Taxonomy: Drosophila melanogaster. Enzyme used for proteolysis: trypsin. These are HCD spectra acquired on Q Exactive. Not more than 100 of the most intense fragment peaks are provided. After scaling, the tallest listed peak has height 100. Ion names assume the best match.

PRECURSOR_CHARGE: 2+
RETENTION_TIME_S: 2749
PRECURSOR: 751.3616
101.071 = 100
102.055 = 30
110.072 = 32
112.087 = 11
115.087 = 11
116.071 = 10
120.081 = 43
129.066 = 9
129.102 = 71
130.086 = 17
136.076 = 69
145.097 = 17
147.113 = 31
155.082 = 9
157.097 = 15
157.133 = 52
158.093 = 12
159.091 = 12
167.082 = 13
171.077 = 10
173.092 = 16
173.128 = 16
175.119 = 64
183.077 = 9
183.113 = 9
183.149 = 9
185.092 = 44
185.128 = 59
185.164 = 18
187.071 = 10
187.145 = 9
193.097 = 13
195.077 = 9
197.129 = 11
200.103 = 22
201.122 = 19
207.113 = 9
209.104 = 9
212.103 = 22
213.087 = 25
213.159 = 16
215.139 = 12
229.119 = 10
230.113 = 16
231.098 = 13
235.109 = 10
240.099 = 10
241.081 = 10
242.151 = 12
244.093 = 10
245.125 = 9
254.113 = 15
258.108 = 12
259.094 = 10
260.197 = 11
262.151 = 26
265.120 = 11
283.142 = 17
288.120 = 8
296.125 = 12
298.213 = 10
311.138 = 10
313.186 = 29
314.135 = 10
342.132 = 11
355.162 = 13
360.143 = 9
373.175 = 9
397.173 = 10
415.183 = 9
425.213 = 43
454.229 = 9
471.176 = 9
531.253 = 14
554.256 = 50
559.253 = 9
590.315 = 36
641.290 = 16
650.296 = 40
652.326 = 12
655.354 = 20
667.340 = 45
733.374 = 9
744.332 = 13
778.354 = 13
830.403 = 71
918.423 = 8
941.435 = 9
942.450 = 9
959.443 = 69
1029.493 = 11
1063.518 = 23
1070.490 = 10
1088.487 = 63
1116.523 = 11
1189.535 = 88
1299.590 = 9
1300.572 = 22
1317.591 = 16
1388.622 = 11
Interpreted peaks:
175.119,y1 +R
262.151,y2 +S
425.213,y3 +Y
554.256,y4 +E
667.340,y5 +I
830.403,y6 +Y
959.443,y7 +E
1088.487,y8 +E
1189.535,y9 +T
1317.591,y10 +Q
1388.622,y11 +A
185.128,b2 +LA
313.186,b3 +Q
158.093,y1-NH3
245.125,y2-NH3
941.435,y7-H2O
1299.590,y10-H2O
1300.572,y10-NH3
650.296,y10-H2O++
157.133,a2
200.103,internal AQ
212.103,internal QT-H2O
213.087,internal TE-H2O
230.113,internal QT
231.098,internal TE
241.081,internal EE-H2O
259.094,internal EE
342.132,internal TEE-H2O
360.143,internal TEE
101.071,immonium Q
102.055,immonium E
112.087,immonium R-NH3
136.076,immonium Y
Assignment: LAQTEEYIEYSR (0.99)
Mods: none
Calculated monoisotopic mass: 1500.7096 Da
Precursor mass error: -0.7 ppm
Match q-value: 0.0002
Protein match: Pre-mRNA-splicing factor Slu7 (Slu7, Q9VAQ7)
Protein positions: 362-373